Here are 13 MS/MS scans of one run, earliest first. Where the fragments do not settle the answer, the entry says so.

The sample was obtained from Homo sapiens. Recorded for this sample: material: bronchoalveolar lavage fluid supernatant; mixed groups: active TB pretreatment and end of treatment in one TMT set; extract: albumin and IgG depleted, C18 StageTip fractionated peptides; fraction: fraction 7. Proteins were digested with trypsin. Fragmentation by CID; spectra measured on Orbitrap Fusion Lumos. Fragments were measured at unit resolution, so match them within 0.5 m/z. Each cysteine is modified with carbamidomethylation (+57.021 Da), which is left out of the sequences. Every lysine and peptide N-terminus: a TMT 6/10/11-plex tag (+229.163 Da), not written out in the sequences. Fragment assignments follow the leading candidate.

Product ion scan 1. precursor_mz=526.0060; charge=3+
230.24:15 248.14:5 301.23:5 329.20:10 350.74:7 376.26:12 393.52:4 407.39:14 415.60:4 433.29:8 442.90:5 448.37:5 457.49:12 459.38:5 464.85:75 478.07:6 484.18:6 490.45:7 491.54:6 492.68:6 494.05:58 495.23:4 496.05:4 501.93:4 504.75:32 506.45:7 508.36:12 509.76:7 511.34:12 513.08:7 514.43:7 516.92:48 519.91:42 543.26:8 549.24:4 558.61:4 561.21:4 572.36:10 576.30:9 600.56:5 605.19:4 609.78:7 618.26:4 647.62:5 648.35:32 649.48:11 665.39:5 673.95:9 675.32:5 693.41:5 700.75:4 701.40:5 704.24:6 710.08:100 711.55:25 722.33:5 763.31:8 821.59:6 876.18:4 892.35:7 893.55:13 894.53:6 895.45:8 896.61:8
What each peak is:
y1 +K: 376.26
y2 +G: 433.29
y3 +Q: 561.21
y4 +S: 648.35
y5 +D: 763.31
b3^2 +KLL: 407.39
b4^2 +D: 464.85
b5^2 +S: 508.36
b6^2 +Q: 572.36
parent-H2O^3: 519.91
y4 iso1: 649.48
Likeliest peptide: KLLDSQGK
Confidence in the match: almost certain
Could also be: none
Modified residues: only the fixed ones
Chemical formula: C62[13C]12H129N14[15N]3O19
Stretches of unproven order: K1-L3

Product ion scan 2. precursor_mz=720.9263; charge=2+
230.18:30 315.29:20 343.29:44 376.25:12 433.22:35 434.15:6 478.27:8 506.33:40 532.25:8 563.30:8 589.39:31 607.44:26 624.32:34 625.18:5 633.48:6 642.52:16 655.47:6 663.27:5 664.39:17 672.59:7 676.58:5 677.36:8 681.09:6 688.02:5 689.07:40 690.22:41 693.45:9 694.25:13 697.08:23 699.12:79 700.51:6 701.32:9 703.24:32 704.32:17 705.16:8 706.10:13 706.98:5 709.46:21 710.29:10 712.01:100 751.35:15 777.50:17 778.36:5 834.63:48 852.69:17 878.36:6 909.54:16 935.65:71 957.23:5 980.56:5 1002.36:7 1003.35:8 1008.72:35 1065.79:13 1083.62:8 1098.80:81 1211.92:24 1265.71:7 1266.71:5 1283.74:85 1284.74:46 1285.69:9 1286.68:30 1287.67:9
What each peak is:
y1 +K: 376.25
y2 +G: 433.22
y3 +V: 532.25
y4 +G: 589.39
y5 +T: 690.22
y6 +S: 777.50
y7 +G: 834.63
y8 +T: 935.65
y9 +Y: 1098.80
b1 +L: 343.29
b2 +Y: 506.33
b3 +T: 607.44
b4 +G: 664.39
b5 +S: 751.35
b6 +T: 852.69
b7 +G: 909.54
b8 +V: 1008.72
b9 +G: 1065.79
y5-H2O: 672.59
a1: 315.29
a2: 478.27
a8: 980.56
parent-H2O^2: 712.01
y2 iso1: 434.15
y6 iso1: 778.36
Likeliest peptide: LYTGSTGVGK
Confidence in the match: almost certain
Could also be: none
Modified residues: only the fixed ones
Chemical formula: C59[13C]8H111N13[15N]2O19
Stretches of unproven order: none

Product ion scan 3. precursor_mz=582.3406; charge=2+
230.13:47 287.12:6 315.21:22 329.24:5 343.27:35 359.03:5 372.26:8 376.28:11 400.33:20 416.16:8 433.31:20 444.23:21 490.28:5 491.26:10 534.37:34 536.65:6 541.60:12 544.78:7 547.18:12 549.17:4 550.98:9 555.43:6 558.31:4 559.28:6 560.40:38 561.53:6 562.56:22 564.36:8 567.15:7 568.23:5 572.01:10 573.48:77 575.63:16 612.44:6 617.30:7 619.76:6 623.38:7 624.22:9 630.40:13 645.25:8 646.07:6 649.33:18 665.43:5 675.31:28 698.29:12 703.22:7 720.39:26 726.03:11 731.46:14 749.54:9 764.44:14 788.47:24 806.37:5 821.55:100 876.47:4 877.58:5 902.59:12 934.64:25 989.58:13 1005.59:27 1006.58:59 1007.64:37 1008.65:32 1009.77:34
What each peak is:
y3 +NSR: 376.28
y5 +QI: 617.30
y6 +F: 764.44
y7 +I: 877.58
b1 +G: 287.12
b2 +I: 400.33
b3 +F: 547.18
b4 +Q: 675.31
b5 +I: 788.47
b6 +N: 902.59
b7 +S: 989.58
y3-NH3: 359.03
a2: 372.26
parent-H2O^2: 573.48
Likeliest peptide: GIFQINSR
Confidence in the match: almost certain
Could also be: none
Modified residues: only the fixed ones
Chemical formula: C49[13C]4H87N14[15N]O14
Stretches of unproven order: none

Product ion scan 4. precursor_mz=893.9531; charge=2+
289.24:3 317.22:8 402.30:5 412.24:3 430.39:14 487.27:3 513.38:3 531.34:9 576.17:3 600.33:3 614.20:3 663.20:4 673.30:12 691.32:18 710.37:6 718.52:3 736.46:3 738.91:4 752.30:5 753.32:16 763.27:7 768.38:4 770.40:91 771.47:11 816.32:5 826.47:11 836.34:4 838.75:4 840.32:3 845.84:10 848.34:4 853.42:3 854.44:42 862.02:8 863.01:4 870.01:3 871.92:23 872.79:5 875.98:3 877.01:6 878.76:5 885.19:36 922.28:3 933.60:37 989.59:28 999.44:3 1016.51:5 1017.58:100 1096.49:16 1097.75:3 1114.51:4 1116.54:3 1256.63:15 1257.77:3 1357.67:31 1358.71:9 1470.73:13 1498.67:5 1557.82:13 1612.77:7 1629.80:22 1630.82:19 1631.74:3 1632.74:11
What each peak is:
y7: 770.40
y8 +Y: 933.60
y9 +Y: 1096.49
y10 +C: 1256.63
y11 +T: 1357.67
y12 +I: 1470.73
b1 +S: 317.22
b2 +I: 430.39
b3 +T: 531.34
b4 +C: 691.32
b5 +Y: 854.44
b6 +Y: 1017.58
b7 +P: 1114.51
b11: 1498.67
b12 +N: 1612.77
y7-NH3: 753.32
b2-H2O: 412.24
b3-H2O: 513.38
b5-H2O: 836.34
b6-H2O: 999.44
a2: 402.30
a5: 826.47
a6: 989.59
y6 or b4-H2O: 673.30
parent-H2O^2: 885.19
y7 iso1: 771.47
y10 iso1: 1257.77
y11 iso1: 1358.71
Likeliest peptide: SITCYYPPTSVNR
Confidence in the match: almost certain
Could also be: none
Modified residues: only the fixed ones
Chemical formula: C76[13C]4H124N19[15N]O24S
Stretches of unproven order: P8-V11

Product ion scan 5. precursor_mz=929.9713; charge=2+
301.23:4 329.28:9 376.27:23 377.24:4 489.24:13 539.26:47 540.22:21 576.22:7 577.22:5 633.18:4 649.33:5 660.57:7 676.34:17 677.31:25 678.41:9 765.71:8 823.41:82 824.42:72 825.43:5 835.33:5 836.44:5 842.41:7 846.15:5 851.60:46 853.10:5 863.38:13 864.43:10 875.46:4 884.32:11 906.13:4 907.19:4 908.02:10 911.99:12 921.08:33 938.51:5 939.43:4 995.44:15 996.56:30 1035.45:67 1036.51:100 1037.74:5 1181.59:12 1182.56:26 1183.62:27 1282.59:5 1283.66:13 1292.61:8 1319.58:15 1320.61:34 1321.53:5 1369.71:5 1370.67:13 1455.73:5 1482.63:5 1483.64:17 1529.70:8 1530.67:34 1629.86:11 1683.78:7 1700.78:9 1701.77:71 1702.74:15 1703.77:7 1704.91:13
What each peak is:
y1 +K: 376.27
y2 +Y: 539.26
y3 +H: 676.34
y4 +F: 823.41
y5 +D: 938.51
y6 +G: 995.44
y7 +W: 1181.59
y8 +T: 1282.59
y9 +S: 1369.71
y10 +C: 1529.70
b1 +V: 329.28
b2 +C: 489.24
b3 +S: 576.22
b4 +T: 677.31
b5 +W: 863.38
b7 +GD: 1035.45
b8 +F: 1182.56
b9 +H: 1319.58
b10 +Y: 1482.63
a1: 301.23
a4: 649.33
a5: 835.33
y1 iso1: 377.24
y2 iso1: 540.22
b4 iso1: 678.41
Likeliest peptide: VCSTWGDFHYK via the M+1 peak
Confidence in the match: almost certain
Could also be: none
Modified residues: only the fixed ones
Chemical formula: C80[13C]8H126N18[15N]2O22S
Stretches of unproven order: none

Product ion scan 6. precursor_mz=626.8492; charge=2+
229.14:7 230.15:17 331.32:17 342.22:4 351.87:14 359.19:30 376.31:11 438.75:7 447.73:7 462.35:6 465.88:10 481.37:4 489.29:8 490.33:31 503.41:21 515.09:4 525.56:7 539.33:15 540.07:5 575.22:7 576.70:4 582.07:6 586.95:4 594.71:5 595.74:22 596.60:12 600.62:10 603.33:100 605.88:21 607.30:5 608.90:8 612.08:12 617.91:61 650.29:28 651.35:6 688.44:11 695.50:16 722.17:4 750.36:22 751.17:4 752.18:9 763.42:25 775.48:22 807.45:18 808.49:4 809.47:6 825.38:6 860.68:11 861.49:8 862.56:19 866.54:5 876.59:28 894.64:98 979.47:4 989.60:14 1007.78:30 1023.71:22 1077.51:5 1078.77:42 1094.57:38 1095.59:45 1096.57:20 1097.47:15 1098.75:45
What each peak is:
y5: 503.41
y6 +F: 650.29
y7 +L: 763.42
y8 +M: 894.64
y8^2: 447.73
b2 +EM: 490.33
b3 +L: 603.33
b4 +F: 750.36
b5 +G: 807.45
b7 +SL: 1007.78
b8 +A: 1078.77
y2-NH3: 229.14
y3-NH3: 342.22
b7-H2O: 989.60
a1: 331.32
a2: 462.35
a3: 575.22
a6: 866.54
a7: 979.47
y3 or b1: 359.19
b6-H2O or y8-H2O: 876.59
parent-H2O^2: 617.91
y6 iso1: 651.35
b4 iso1: 751.17
b5 iso1: 808.49
Likeliest peptide: EMLFGSLAR
Confidence in the match: almost certain
Could also be: none
Modified residues: only the fixed ones
Chemical formula: C53[13C]4H94N13[15N]O15S
Stretches of unproven order: S6-L7

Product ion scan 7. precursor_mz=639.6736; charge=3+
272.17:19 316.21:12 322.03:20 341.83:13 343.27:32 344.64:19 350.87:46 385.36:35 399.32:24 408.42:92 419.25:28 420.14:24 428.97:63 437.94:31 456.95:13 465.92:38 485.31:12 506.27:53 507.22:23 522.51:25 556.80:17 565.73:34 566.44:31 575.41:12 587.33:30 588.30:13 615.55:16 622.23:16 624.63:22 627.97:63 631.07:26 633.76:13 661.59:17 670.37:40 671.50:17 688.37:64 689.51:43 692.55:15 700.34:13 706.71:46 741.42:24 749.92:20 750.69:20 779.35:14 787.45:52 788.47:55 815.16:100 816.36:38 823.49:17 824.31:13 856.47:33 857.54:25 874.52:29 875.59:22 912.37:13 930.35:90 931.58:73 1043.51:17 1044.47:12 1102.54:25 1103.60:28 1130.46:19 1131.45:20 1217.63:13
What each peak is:
y2 +PR: 272.17
y3 +F: 419.25
y4 +S: 506.27
y6 +GH: 700.34
y6^2: 350.87
y7^2 +N[Deamidated]: 408.42
y8 +D: 930.35
y8^2: 465.92
y9 +L: 1043.51
y9^2: 522.51
y10 +S: 1130.46
y10^2: 565.73
y11^2 +V: 615.55
b1 +I: 343.27
b3 +PF: 587.33
b4 +T: 688.37
b5 +V: 787.45
b6 +S: 874.52
b8 +LD: 1102.54
b9 +N[Deamidated]: 1217.63
b11^2 +GH: 706.71
b12^2 +S: 749.92
b13^2 +F: 823.49
y7-H2O^2: 399.32
y8-H2O: 912.37
y10-H2O^2: 556.80
b4-H2O: 670.37
b6-H2O: 856.47
b7-H2O^2: 485.31
parent-H2O^3: 633.76
y4 iso1: 507.22
b3 iso1: 588.30
b4-H2O iso1: 671.50
y9 iso1: 1044.47
Likeliest peptide: IPFTVSLDN[Deamidated]GHSFPR
Confidence in the match: almost certain
Could also be: none
Modified residues: deamidation on N9
Chemical formula: C85[13C]4H134N21[15N]O25
Stretches of unproven order: P2-F3, G10-H11, P14-R15

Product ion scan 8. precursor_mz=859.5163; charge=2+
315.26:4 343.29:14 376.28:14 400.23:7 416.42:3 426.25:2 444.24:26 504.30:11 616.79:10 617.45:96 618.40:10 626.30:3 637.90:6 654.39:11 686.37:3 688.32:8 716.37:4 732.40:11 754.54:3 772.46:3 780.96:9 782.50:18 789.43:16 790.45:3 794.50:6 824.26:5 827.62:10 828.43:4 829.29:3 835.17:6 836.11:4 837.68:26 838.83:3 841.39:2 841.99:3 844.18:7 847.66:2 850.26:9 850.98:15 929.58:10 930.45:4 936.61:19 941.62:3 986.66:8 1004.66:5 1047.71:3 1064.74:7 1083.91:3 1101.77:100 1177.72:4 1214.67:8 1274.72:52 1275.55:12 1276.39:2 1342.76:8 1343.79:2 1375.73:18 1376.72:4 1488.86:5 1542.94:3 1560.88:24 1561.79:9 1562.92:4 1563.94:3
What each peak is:
y1 +K: 376.28
y2 +Q: 504.30
y3 +L: 617.45
y4 +N[Deamidated]: 732.40
y5 +G: 789.43
y6 +F: 936.61
y7 +Q: 1064.74
y8 +L: 1177.72
y9 +P: 1274.72
y9^2: 637.90
y10 +T: 1375.73
y10^2: 688.32
b1 +L: 343.29
b2 +T: 444.24
b4 +PL: 654.39
b5 +Q: 782.50
b6 +F: 929.58
b7 +G: 986.66
b8 +N[Deamidated]: 1101.77
b9 +L: 1214.67
b10 +Q: 1342.76
y5-NH3: 772.46
b2-H2O: 426.25
a1: 315.26
a2: 416.42
a5: 754.54
parent-H2O^2: 850.26
y3 iso1: 618.40
y5 iso1: 790.45
b6 iso1: 930.45
y9 iso1: 1275.55
b10 iso1: 1343.79
y10 iso1: 1376.72
Likeliest peptide: LTPLQFGN[Deamidated]LQK
Confidence in the match: almost certain
Could also be: none
Modified residues: deamidation on N8
Chemical formula: C74[13C]8H134N16[15N]2O21
Stretches of unproven order: none

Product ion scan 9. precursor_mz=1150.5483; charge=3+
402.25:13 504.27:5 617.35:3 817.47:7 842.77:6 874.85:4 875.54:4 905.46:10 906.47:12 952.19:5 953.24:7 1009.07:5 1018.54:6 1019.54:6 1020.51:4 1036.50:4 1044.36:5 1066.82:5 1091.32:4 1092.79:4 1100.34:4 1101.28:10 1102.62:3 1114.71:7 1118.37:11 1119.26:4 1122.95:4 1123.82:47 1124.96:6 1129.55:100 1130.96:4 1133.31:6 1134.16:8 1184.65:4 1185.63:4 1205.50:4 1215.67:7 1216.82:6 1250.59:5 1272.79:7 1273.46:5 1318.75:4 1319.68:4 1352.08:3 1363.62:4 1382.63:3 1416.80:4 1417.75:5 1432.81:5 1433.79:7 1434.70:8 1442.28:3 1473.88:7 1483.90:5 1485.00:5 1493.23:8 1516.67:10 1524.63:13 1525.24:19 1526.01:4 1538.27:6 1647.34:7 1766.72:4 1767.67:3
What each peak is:
y2 +QK: 504.27
y3 +I: 617.35
y5 +CQ: 905.46
y6 +I: 1018.54
y8 +NW: 1318.75
y9 +N: 1432.81
y12^2 +EHL: 906.47
y22^2: 1524.63
b2 +GD: 402.25
b9: 1250.59
b10 +I: 1363.62
b13 +NCE: 1766.72
b15^2 +HL: 1009.07
b17^2 +NN: 1122.95
b19^2 +WI: 1272.79
b8-NH3: 1118.37
b13-H2O^2: 874.85
b8-NH3 iso1: 1119.26
b13 iso1: 1767.67
Likeliest peptide: GDPTM[Oxidation]SWN[Deamidated]DINCEHLNNWICQIQK via the M+1 peak
Confidence in the match: more likely than not
Could also be: GDPTM[Oxidation]SWNDIN[Deamidated]CEHLNNWICQIQK via the M+1 peak [less likely]

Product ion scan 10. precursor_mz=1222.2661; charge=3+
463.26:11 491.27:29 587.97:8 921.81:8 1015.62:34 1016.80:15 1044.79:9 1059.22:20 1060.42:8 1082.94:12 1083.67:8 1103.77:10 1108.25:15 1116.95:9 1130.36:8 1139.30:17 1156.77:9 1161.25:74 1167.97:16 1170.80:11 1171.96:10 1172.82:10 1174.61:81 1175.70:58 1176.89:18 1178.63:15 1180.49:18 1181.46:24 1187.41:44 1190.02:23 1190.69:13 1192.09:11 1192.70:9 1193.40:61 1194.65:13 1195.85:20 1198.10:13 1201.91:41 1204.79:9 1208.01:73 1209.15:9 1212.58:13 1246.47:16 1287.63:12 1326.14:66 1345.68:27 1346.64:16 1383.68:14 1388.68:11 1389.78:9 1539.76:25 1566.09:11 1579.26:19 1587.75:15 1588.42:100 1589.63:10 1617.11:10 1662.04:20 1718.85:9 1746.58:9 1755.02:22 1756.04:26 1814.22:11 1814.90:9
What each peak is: -
Likeliest peptide: unknown

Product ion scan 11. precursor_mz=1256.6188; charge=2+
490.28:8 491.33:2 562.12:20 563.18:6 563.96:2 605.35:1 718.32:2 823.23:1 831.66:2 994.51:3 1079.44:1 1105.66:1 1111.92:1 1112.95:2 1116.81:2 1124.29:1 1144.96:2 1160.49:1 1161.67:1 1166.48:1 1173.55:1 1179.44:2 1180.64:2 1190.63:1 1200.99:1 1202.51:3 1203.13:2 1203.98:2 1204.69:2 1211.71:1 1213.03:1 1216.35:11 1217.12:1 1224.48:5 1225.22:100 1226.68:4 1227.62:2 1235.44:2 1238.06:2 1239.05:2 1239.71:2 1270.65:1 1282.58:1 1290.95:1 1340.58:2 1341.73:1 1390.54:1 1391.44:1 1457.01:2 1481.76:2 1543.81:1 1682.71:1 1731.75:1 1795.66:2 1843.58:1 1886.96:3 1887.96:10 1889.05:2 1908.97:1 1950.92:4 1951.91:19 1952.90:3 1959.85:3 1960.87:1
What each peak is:
y2 +NK: 490.28
y6: 994.51
y15: 1950.92
b3 +GCN[Deamidated]: 562.12
b11: 1390.54
y2 iso1: 491.33
b3 iso1: 563.18
b11 iso1: 1391.44
Likeliest peptide: GCN[Deamidated]GGFM[Oxidation]TTAFQYIIDNK
Confidence in the match: highly likely
Could also be: none
Modified residues: deamidation on N3 and oxidation on M7
Chemical formula: C105[13C]8H172N24[15N]2O34S2
Stretches of unproven order: G1-N3, G4-F11, Y13-D16, N17-K18

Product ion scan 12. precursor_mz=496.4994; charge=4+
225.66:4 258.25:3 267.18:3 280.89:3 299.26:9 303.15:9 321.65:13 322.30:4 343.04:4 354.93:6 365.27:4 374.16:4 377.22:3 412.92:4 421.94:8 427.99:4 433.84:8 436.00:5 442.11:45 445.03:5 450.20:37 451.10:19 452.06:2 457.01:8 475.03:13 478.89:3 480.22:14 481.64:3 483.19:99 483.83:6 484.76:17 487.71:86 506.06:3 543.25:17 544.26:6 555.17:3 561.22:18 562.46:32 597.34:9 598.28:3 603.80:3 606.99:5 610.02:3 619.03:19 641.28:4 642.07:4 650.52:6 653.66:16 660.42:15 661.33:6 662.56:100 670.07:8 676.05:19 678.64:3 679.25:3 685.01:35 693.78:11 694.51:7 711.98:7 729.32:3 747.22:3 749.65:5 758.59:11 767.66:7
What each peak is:
y2 +QR: 303.15
y3 +F: 450.20
y4 +F: 597.34
y4^2: 299.26
y7^2 +ASS: 421.94
y9^2 +QE[Cation:Al]: 562.46
y10^2 +L: 619.03
y11^2 +S: 662.56
b1 +F: 377.22
b3 +PS: 561.22
b4 +V: 660.42
b11^2: 693.78
b3-H2O: 543.25
b11-H2O^2: 685.01
b12-H2O^2: 758.59
b3-H2O iso1: 544.26
y4 iso1: 598.28
b4 iso1: 661.33
Likeliest peptide: FPSVSLQEASSFFQR with an aluminium ion in place of three protons (+23.958 Da) (unlocalised)
Confidence in the match: highly likely
Could also be: none

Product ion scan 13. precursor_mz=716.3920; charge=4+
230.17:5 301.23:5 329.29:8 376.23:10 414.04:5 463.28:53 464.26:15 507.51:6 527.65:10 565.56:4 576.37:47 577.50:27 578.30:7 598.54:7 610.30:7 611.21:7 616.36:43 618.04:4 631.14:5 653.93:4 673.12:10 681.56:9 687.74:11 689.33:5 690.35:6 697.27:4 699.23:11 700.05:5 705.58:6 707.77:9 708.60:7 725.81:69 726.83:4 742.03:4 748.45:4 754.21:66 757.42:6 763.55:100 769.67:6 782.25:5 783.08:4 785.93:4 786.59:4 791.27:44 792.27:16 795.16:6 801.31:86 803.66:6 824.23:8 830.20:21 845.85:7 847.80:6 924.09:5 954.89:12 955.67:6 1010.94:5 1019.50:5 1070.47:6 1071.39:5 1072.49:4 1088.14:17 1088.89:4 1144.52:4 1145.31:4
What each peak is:
y1 +K: 376.23
y2 +S: 463.28
y3 +L: 576.37
y12^2: 791.27
y15^2 +DVL: 954.89
b1 +V: 329.29
b8: 1070.47
b11^2 +VLP: 690.35
b11-H2O^2: 681.56
a1: 301.23
y2 iso1: 464.26
b8 iso1: 1071.39
Likeliest peptide: VPTADLEDVLPLAEDITNILSK with a calcium ion in place of two protons (+37.947 Da) (unlocalised)
Confidence in the match: highly likely
Could also be: none